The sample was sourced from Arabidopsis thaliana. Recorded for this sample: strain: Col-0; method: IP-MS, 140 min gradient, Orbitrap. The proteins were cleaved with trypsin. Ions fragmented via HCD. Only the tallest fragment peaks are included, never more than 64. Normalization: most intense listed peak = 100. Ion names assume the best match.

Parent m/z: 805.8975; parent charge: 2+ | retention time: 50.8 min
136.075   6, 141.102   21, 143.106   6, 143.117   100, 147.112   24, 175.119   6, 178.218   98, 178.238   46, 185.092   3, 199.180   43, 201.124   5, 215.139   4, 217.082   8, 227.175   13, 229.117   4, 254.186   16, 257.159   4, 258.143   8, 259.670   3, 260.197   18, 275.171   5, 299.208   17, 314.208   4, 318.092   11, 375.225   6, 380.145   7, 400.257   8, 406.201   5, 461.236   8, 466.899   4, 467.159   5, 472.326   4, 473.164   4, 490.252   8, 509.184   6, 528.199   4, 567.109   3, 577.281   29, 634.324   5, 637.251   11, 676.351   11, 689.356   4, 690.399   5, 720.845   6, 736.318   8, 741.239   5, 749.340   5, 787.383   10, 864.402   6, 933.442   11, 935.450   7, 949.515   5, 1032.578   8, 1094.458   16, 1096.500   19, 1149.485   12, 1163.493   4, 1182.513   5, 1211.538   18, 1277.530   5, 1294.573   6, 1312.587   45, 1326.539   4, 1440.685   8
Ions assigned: 147.112 y1, 260.197 y2, 375.225 y3, 490.252 y4, 577.281 y5, 676.351 y6, 933.442 y8, 1096.500 y9, 1211.538 y10, 1312.587 y11, 1440.685 y12, 720.845 y12++, 299.208 b2, 400.257 b3, 935.450 b7, 787.383 y7-NH3, 1294.573 y11-H2O, 143.117 a1, 201.124 int. DI-CO, 217.082 int. TD, 229.117 int. DI, 318.092 int. SDD, 380.145 int. TDY, 509.184 int. TDYE, 136.075 imm(Y)
Match: (cam)-LKTDYEQVSDDIK
Assignment confidence: 80%
Competing matches: another sequence or form (20%)
Measured neutral mass: 1609.780 Da